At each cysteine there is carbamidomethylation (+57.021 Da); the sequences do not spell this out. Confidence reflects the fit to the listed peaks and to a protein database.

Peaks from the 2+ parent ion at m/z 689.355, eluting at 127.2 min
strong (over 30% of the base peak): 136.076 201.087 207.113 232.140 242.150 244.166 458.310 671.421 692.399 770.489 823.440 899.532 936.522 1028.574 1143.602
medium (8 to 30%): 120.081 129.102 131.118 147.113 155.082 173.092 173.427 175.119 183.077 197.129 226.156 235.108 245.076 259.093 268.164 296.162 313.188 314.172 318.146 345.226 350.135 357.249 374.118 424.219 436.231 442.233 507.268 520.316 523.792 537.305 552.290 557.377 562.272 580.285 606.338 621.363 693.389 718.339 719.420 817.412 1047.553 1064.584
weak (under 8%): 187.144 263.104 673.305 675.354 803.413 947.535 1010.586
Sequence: SFDEEVNVLIGR
Confidence: near certain
Close rivals: none
Modified residues: none
Chemical formula: C60H96N16O21
Theoretical neutral mass: 1376.6936 Da
Matched intensity: 47%
Backbone bonds with an ion: 10 of 11
Measured neutral mass: 1376.695 Da
Interpreted peaks:
a2	207.113
y10	1143.602
y6	671.421
y7	770.489
y8	899.532
y9	1028.574
y4	458.310
y2	232.140
immonium F	120.081
b3	350.135
b2	235.108
y3	345.226
internal DE	245.076
internal VNV	313.188
internal DEE	374.118
y1	175.119
y5	557.377
internal EVNV	442.233
internal EE	259.093
internal FD	263.104

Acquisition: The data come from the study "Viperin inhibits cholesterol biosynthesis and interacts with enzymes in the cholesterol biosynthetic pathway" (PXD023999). The sample derives from Homo sapiens. Conditions of this sample: strain: HEK293T; material: cells; genotype: 3x-FLAG-viperin overexpression; treatment: anti-FLAG pull-down; extract: anti-FLAG immunoprecipitation. Protease: trypsin. Run on Orbitrap Fusion, fragmented with HCD.